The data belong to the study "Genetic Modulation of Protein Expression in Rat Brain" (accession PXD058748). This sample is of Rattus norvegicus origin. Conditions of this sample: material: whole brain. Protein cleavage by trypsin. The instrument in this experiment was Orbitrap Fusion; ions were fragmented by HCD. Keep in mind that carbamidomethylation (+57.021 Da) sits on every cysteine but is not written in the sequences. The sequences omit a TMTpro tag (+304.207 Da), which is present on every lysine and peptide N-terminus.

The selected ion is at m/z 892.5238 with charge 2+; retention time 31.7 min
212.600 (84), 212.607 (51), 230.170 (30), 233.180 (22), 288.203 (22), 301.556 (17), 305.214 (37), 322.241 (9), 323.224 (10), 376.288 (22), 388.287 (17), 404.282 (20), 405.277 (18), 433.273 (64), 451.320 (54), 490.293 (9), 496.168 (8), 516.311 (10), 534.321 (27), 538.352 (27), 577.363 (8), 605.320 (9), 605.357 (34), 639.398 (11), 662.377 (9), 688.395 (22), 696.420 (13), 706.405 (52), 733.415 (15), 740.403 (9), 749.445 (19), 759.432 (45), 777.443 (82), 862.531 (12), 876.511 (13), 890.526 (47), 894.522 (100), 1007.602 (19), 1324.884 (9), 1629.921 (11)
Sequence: QTATALPTGTSK
Match probability: 99%
Modified residues: only the fixed ones
Chemical formula: C65[13C]14H136N16[15N]4O25
Theoretical neutral mass: 1783.0337 Da
Mass error: -0.3 ppm
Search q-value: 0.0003
Species: Rattus norvegicus
Observed mass: 1783.033 Da
Residues whose order the peaks leave open: P7-T8
Peak assignments: 451.320 (y(1)), 538.352 (y(2)), 639.398 (y(3)), 696.420 (y(4)), 894.522 (y(6)), 1007.602 (y(7)), 433.273 (b(1)), 534.321 (b(2)), 605.357 (b(3)), 706.405 (b(4)), 777.443 (b(5)), 890.526 (b(6)), 876.511 (y(6)-H2O), 516.311 (b(2)-H2O), 688.395 (b(4)-H2O), 759.432 (b(5)-H2O), 405.277 (a(1)), 577.363 (a(3)), 749.445 (a(5)), 862.531 (a(6)), 305.214 (intact tag)